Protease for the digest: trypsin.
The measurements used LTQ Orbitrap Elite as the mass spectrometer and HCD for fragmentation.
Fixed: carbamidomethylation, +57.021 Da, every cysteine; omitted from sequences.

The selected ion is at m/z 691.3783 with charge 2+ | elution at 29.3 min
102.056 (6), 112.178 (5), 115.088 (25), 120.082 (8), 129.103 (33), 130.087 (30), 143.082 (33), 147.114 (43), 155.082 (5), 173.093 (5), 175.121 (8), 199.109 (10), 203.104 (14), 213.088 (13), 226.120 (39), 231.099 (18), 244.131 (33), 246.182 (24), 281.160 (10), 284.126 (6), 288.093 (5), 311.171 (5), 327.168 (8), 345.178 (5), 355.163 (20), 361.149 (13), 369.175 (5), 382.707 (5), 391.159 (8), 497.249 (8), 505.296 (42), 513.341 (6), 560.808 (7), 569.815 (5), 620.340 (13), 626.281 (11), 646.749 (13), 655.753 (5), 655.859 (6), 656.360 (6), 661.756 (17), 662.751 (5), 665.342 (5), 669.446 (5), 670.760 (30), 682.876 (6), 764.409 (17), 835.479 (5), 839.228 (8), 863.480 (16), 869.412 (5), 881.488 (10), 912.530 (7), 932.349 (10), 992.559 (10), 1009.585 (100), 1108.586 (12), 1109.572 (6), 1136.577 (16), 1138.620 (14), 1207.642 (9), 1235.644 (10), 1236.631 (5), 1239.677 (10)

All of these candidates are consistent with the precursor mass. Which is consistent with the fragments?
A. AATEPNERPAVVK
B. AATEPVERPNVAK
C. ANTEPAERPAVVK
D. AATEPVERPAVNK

Option A.

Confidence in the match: 99%
Assigned peaks: imm E (102.056), a2 (115.088), y1-H2O (129.103), y1-NH3 (130.087), b2 (143.082), y1 (147.114), int AT-H2O (155.082), int AT (173.093), int TE-CO (203.104), int TE-H2O (213.088), b3-H2O (226.120), int TE (231.099), b3 (244.131), y2 (246.182), b4-H2O (355.163), int PNER (497.249), y9++ (505.296), y5 (513.341), y10-H2O++ (560.808), y10++ (569.815), y11++ (620.340), y12++ (655.859), y12++ isotope (656.360), int PNERPA (665.342), y6 (669.446), b8 (869.412), y8 (912.530), y9-NH3 (992.559), y9 (1009.585), a11 (1108.586), b11 (1136.577), y10 (1138.620), a12 (1207.642), b12 (1235.644), y11 (1239.677)